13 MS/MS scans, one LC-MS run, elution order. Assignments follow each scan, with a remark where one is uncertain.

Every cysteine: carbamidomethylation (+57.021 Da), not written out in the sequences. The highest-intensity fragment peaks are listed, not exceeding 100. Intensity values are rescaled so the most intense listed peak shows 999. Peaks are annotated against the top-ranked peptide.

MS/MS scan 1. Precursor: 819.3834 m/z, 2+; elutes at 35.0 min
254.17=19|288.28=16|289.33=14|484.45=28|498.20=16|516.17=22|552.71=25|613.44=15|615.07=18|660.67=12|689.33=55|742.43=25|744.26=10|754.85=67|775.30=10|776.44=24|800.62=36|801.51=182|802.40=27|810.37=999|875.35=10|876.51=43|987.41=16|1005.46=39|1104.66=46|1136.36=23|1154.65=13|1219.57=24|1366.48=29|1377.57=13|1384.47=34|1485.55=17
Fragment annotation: {"254.17": "y2", "484.45": "y4", "742.43": "y6", "876.51": "y7", "1005.46": "y8", "1104.66": "y9", "552.71": "y9++", "1219.57": "y10", "689.33": "y12++", "754.85": "y13++", "1384.47": "b12", "1485.55": "b13", "516.17": "b5-H2O", "744.26": "b7-H2O", "1136.36": "b10-H2O", "1366.48": "b12-H2O", "810.37": "precursor-H2O++"}
Leading candidate: EMGTDVEK(+6.02)EETETK(+6.02) (confidence 99%)
Mass error: -1.1 ppm
Intensity explained: 78%
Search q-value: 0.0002
From protein: A-kinase anchor protein 12 (Akap12, Q9WTQ5)

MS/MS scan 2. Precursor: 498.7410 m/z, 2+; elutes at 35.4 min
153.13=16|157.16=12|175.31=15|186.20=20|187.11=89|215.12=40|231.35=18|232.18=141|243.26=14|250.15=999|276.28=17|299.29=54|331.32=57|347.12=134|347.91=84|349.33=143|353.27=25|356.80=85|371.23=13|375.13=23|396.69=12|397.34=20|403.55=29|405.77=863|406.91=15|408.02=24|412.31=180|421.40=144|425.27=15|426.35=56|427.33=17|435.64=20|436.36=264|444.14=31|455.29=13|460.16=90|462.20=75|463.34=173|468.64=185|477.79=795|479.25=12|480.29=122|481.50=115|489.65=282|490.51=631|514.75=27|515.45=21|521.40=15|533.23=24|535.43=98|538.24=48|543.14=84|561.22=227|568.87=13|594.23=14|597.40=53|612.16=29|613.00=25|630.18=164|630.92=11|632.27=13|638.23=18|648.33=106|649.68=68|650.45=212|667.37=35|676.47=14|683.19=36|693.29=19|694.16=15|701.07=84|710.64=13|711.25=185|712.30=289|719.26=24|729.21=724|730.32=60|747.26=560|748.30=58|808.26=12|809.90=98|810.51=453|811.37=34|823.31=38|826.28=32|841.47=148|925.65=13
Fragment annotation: {"250.15": "y2", "349.33": "y3", "436.36": "y4", "535.43": "y5", "650.45": "y6", "810.51": "y7", "405.77": "y7++", "463.34": "y8++", "187.11": "b2", "347.12": "b3", "462.20": "b4", "561.22": "b5", "648.33": "b6", "747.26": "b7", "232.18": "y2-H2O", "331.32": "y3-H2O", "444.14": "b4-H2O", "543.14": "b5-H2O", "630.18": "b6-H2O", "533.23": "a5", "489.65": "precursor-H2O++", "748.30": "b7 iso1", "811.37": "y7 iso1"}
Leading candidate: ADCDVSVPK(+6.02) (confidence 99%)
Mass error: -1.5 ppm
Intensity explained: 51%
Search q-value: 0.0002
From protein: AHNAK nucleoprotein (Ahnak, E9Q616)

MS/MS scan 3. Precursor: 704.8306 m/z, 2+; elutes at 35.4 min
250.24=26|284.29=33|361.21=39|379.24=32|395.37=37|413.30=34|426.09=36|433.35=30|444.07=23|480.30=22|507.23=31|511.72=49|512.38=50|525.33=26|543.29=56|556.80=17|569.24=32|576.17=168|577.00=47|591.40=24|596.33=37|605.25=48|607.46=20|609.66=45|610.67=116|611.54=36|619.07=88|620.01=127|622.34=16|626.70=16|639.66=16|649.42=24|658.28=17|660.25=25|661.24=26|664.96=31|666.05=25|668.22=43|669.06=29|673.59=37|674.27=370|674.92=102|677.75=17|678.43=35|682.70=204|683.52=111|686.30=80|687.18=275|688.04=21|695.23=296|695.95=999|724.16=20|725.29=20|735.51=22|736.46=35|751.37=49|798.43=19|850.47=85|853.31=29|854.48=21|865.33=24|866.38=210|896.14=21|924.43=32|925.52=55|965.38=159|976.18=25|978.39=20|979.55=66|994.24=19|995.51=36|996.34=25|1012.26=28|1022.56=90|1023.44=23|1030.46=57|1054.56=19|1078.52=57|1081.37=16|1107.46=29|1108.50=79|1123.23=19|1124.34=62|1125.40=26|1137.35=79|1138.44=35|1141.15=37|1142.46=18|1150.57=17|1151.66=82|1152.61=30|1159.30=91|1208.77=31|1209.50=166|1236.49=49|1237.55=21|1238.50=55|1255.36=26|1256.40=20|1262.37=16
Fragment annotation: {"250.24": "y2", "379.24": "y3", "507.23": "y4", "735.51": "y6", "850.47": "y7", "979.55": "y8", "1108.50": "y9", "1209.50": "y10", "674.27": "b6", "1030.46": "b9", "1159.30": "b10", "361.21": "y3-H2O", "413.30": "b4-NH3", "1238.50": "b11-H2O", "695.95": "precursor-H2O++"}
Leading candidate: AQTEEDDLQEPK(+6.02) (confidence 99%)
Mass error: +0.4 ppm
Intensity explained: 34%
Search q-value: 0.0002
From protein: A-kinase anchor protein 12 (Akap12, Q9WTQ5)

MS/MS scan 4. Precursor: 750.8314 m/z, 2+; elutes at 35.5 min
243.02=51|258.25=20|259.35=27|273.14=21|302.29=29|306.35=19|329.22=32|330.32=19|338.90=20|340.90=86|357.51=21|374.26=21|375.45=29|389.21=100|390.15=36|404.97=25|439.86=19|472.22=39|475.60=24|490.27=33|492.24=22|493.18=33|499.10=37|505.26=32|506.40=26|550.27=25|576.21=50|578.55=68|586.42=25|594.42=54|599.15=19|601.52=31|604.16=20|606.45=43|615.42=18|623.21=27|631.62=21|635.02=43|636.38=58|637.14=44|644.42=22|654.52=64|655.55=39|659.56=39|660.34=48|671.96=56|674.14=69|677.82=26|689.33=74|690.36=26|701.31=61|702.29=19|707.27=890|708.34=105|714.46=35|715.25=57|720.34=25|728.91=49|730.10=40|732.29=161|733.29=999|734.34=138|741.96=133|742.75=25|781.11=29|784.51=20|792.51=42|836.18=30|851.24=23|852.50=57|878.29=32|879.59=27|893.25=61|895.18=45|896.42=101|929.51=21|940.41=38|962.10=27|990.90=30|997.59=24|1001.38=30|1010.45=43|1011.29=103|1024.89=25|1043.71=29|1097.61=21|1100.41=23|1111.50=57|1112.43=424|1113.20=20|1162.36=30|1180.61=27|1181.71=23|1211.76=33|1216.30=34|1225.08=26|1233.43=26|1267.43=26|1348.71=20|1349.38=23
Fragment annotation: {"896.42": "y8", "1011.29": "y9", "1112.43": "y10", "389.21": "b3", "490.27": "b4", "1162.36": "b10", "1233.43": "b11", "550.27": "y5-NH3", "636.38": "y6-H2O", "472.22": "b4-H2O", "701.31": "b6-H2O", "741.96": "precursor-H2O++", "390.15": "b3 iso1"}
Leading candidate: CDITDNQSEVADK(+6.02) (confidence 99%)
Mass error: -1.5 ppm
Intensity explained: 19%
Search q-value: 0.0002
From protein: Nuclear pore complex protein Nup93 (Nup93, Q8BJ71)

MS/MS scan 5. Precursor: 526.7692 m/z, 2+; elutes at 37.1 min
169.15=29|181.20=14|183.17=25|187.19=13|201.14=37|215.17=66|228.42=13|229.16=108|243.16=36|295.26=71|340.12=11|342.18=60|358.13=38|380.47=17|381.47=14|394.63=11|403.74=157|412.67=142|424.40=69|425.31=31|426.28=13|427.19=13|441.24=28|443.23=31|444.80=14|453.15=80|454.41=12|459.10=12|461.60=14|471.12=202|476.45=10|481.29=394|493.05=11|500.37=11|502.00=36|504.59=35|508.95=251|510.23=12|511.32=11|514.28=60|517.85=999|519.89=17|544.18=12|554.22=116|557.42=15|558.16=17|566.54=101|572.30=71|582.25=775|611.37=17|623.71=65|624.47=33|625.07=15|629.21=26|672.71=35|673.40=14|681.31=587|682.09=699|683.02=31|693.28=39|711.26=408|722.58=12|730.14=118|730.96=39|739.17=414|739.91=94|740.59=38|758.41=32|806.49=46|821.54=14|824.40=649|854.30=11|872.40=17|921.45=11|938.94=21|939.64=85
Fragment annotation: {"295.26": "y2", "424.40": "y3", "481.29": "y4", "582.25": "y5", "711.26": "y6", "824.40": "y7", "412.67": "y7++", "939.64": "y8", "229.16": "b2", "342.18": "b3", "471.12": "b4", "572.30": "b5", "629.21": "b6", "758.41": "b7", "693.28": "y6-H2O", "806.49": "y7-H2O", "403.74": "y7-H2O++", "453.15": "b4-H2O", "554.22": "b5-H2O", "201.14": "a2", "443.23": "a4", "517.85": "precursor-H2O++"}
Leading candidate: IDLETGENR(+6.02) (confidence 99%)
Mass error: -0.3 ppm
Intensity explained: 58%
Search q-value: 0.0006
From protein: Prolow-density lipoprotein receptor-related protein 1 (Lrp1, Q91ZX7)

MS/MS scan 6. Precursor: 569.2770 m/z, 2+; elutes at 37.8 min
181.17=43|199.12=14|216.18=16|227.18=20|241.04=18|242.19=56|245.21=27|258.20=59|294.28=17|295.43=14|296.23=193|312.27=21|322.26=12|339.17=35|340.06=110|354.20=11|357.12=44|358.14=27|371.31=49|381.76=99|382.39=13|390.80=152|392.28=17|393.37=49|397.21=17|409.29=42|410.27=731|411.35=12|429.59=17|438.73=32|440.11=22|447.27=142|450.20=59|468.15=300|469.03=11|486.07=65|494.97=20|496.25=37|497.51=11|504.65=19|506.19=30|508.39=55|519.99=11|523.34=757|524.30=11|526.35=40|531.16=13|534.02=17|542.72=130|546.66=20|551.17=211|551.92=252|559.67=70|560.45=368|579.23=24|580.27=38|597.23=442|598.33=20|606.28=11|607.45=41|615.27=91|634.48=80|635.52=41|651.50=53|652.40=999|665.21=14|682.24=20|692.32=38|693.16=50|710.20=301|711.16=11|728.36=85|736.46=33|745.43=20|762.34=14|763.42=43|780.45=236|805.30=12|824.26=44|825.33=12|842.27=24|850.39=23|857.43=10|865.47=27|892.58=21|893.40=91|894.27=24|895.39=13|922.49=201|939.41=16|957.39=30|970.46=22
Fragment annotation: {"181.17": "y1", "296.23": "y2", "410.27": "y3", "523.34": "y4", "652.40": "y5", "780.45": "y6", "390.80": "y6++", "893.40": "y7", "447.27": "y7++", "245.21": "b2", "615.27": "b5", "728.36": "b6", "957.39": "b8", "763.42": "y6-NH3", "381.76": "y6-H2O++", "227.18": "b2-H2O", "340.06": "b3-H2O", "597.23": "b5-H2O", "560.45": "precursor-H2O++", "411.35": "y3 iso1", "524.30": "y4 iso1", "894.27": "y7 iso1"}
Leading candidate: EDLQELNDR(+6.02) (confidence 99%)
Mass error: -0.9 ppm
Intensity explained: 59%
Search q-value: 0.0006
From protein: Prelamin-A/C (Lmna, P48678)

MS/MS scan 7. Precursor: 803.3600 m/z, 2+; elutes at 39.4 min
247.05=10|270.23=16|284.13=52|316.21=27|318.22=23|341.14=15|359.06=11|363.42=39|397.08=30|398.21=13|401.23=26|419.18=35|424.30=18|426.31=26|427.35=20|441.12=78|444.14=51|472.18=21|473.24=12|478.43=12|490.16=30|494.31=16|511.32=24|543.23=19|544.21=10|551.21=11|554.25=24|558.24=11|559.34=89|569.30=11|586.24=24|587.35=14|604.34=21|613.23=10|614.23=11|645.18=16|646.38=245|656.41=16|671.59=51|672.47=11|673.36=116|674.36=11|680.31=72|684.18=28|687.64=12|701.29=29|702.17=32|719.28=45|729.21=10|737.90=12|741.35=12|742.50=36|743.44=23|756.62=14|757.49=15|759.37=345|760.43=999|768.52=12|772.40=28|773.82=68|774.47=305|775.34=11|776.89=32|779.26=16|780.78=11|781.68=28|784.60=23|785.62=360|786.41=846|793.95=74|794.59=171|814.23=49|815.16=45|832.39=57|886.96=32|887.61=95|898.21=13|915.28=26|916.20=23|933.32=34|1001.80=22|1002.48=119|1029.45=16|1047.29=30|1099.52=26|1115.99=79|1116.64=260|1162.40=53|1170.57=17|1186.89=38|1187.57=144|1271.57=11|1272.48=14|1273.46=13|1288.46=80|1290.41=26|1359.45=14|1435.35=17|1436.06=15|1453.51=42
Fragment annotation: {"316.21": "y2", "559.34": "y4", "673.36": "y5", "774.47": "y6", "887.61": "y7", "1002.48": "y8", "1116.64": "y9", "1187.57": "y10", "680.31": "y12++", "318.22": "b3", "419.18": "b4", "490.16": "b5", "604.34": "b6", "719.28": "b7", "832.39": "b8", "933.32": "b9", "1047.29": "b10", "1162.40": "b11", "1290.41": "b12", "1453.51": "b13", "426.31": "y3-H2O", "1099.52": "y9-NH3", "401.23": "b4-H2O", "472.18": "b5-H2O", "586.24": "b6-H2O", "701.29": "b7-H2O", "702.17": "b7-NH3", "814.23": "b8-H2O", "915.28": "b9-H2O", "794.59": "precursor-H2O++", "674.36": "y5 iso1", "775.34": "y6 iso1"}
Leading candidate: MDATANDITNDQYK(+6.02) (confidence 99%)
Mass error: -1.8 ppm
Intensity explained: 32%
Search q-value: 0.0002
From protein: Protein disulfide-isomerase A4 (Pdia4, P08003)

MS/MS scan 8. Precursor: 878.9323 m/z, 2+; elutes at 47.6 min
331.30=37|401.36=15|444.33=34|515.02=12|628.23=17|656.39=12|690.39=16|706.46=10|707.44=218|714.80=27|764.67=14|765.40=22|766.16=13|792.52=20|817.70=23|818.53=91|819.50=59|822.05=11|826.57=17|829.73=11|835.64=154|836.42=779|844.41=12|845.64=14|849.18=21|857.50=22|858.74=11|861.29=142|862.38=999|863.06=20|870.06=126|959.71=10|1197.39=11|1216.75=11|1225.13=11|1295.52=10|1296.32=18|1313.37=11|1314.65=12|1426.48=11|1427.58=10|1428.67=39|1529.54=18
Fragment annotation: {"331.30": "y3", "444.33": "y4", "1428.67": "y14", "714.80": "y14++", "765.40": "y15++", "870.06": "precursor-H2O++"}
Leading candidate: QVTPDGESDEVGVIPSK (confidence 85%)
Mass error: -1.5 ppm
Intensity explained: 9%

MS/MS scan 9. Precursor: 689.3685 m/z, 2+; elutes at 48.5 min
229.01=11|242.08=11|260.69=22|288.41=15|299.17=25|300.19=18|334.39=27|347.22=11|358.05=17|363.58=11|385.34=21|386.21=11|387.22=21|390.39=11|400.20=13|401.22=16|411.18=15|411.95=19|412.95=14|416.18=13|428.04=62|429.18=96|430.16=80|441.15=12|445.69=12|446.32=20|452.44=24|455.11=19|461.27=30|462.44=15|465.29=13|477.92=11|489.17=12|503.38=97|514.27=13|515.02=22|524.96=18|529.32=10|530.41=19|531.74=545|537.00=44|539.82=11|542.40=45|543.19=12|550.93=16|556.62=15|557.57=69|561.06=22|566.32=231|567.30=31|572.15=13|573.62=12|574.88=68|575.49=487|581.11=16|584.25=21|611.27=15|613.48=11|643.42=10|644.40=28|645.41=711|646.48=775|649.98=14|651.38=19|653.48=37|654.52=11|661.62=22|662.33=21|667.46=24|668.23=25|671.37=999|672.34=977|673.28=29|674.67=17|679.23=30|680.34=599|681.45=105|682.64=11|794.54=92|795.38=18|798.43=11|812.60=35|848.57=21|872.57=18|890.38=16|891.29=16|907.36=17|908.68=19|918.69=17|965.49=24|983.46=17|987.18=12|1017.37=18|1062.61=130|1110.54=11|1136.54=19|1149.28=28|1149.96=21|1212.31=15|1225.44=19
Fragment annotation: {"681.45": "y6", "794.54": "y7", "965.49": "y9", "1062.61": "y10", "531.74": "y10++", "575.49": "y11++", "584.25": "b6", "299.17": "b3-NH3", "385.34": "a4", "566.32": "y5 or b6-H2O", "680.34": "precursor-H2O++", "682.64": "y6 iso1"}
Leading candidate: LDSPGNLDTLQAK(+6.02) (confidence 99%)
Mass error: -1.3 ppm
Intensity explained: 30%
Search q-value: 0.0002
From protein: Paired mesoderm homeobox protein 1 (Prrx1, P63013)

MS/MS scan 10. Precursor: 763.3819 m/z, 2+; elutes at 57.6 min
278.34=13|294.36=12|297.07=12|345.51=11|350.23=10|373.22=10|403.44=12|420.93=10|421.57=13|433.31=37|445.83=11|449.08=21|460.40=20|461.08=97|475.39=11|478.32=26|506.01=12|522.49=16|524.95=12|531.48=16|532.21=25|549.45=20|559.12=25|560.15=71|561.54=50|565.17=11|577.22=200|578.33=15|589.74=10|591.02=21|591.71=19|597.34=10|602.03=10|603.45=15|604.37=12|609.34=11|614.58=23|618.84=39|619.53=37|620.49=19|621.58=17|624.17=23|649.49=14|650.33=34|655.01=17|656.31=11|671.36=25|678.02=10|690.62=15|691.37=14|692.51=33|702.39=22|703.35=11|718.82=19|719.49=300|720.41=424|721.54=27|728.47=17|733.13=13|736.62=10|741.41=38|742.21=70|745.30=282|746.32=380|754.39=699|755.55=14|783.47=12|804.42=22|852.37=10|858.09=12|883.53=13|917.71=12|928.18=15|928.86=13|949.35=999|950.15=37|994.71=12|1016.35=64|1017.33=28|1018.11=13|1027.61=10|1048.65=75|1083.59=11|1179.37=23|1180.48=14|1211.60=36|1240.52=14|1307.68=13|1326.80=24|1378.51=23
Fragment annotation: {"650.33": "y5", "949.35": "y8", "1048.65": "y9", "1211.60": "y10", "1326.80": "y11", "478.32": "b4", "577.22": "b5", "461.08": "b4-NH3", "559.12": "b5-H2O", "560.15": "b5-NH3", "754.39": "precursor-H2O++", "578.33": "b5 iso1", "950.15": "y8 iso1"}
Leading candidate: QADYVPSDQDLLR(+6.02) (confidence 99%)
Mass error: -1.5 ppm
Intensity explained: 46%
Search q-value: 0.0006
From protein: Guanine nucleotide-binding protein G(s) subunit alpha isoforms XLas (Gnas, Q6R0H7)

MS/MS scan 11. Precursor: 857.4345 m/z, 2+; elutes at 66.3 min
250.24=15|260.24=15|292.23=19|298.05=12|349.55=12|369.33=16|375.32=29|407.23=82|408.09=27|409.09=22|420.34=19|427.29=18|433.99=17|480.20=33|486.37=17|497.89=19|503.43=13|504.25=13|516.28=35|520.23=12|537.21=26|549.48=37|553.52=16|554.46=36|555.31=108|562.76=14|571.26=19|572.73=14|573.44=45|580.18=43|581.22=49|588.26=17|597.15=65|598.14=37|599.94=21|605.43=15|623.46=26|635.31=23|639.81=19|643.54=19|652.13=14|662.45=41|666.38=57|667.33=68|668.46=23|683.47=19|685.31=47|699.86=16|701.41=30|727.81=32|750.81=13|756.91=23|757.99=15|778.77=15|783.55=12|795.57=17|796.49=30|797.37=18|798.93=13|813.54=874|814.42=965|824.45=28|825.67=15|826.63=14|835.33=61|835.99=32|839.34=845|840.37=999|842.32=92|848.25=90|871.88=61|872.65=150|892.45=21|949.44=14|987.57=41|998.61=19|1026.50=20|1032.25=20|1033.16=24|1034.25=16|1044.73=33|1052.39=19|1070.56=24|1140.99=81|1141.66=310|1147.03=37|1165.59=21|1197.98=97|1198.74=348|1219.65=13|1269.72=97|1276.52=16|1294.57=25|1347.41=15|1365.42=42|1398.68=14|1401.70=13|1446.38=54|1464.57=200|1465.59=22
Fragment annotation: {"549.48": "y5", "662.45": "y6", "872.65": "y8", "987.57": "y9", "1044.73": "y10", "1141.66": "y11", "1198.74": "y12", "599.94": "y12++", "1269.72": "y13", "516.28": "b5", "842.32": "b9", "1165.59": "b12", "1294.57": "b13", "1464.57": "b15", "555.31": "b6-H2O", "824.45": "b9-H2O", "848.25": "precursor-H2O++", "1465.59": "b15 iso1"}
Leading candidate: EGEEAGPGDPLLEAVPK(+6.02) (confidence 99%)
Mass error: -1.2 ppm
Intensity explained: 23%
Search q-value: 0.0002
From protein: Hsp90 co-chaperone Cdc37 (Cdc37, Q61081)

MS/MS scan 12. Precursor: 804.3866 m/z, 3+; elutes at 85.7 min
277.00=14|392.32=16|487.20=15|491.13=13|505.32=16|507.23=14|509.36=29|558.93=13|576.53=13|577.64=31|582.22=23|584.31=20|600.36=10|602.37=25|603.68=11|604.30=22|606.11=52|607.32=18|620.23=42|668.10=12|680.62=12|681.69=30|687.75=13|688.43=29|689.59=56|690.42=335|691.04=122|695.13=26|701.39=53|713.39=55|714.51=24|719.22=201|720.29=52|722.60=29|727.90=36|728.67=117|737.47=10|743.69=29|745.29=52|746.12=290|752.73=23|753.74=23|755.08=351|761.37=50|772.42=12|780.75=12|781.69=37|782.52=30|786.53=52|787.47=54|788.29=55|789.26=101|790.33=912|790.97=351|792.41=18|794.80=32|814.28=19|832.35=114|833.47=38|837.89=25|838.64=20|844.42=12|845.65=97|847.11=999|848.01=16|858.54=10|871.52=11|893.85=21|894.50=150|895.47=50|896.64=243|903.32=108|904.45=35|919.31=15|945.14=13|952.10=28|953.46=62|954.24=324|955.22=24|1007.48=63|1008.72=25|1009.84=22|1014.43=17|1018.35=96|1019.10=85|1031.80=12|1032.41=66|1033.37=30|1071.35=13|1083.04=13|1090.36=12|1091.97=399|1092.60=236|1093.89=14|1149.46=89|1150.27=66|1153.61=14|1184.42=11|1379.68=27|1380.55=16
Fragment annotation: {"509.36": "y4", "1379.68": "y12", "690.42": "y12++", "755.08": "y13++", "790.33": "y14++", "847.11": "y15++", "896.64": "y16++", "954.24": "y17++", "1018.35": "y18++", "1091.97": "y19++", "728.67": "y19+++", "1149.46": "y20++", "620.23": "b5", "719.22": "b6", "832.35": "b7", "903.32": "b8", "1032.41": "b9", "894.50": "b16++", "952.10": "b17++", "746.12": "y13-H2O++ or y13-NH3++", "720.29": "b6 iso1", "833.47": "b7 iso1", "904.45": "b8 iso1", "1033.37": "b9 iso1", "1380.55": "y12 iso1"}
Leading candidate: IDFEDVIAEPEGTHSFDGIWK(+6.02) (confidence 99%)
Mass error: -1.9 ppm
Intensity explained: 65%
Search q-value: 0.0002
From protein: Caveolin-1 (Cav1, P49817)

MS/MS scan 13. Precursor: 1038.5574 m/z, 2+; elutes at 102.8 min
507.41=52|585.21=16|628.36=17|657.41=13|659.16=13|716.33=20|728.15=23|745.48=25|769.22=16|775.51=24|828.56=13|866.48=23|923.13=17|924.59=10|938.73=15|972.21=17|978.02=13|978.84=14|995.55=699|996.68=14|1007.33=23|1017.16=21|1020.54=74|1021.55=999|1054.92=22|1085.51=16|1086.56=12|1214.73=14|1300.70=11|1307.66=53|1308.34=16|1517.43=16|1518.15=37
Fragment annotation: {"866.48": "b8"}
Leading candidate: AEDDQPLPGVLLSLSGGVFR(+6.02) (confidence 65%)

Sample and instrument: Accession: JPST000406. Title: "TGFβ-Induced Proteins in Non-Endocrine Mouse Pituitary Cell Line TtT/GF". The origin of the sample is Mus musculus. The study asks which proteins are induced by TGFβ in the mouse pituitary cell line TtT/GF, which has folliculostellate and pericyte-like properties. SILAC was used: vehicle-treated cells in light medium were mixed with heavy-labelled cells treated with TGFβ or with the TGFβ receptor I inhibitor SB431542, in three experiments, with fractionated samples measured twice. Recorded for this sample: strain: TtT/GF; material: cultured cells; silac mix: vehicle (light) and SB431542 TGFβ receptor I inhibitor (heavy); fraction: fraction 1. The protease here was trypsin. Instrument | LTQ Orbitrap. MS2 resolution: low (0.5 m/z tolerance).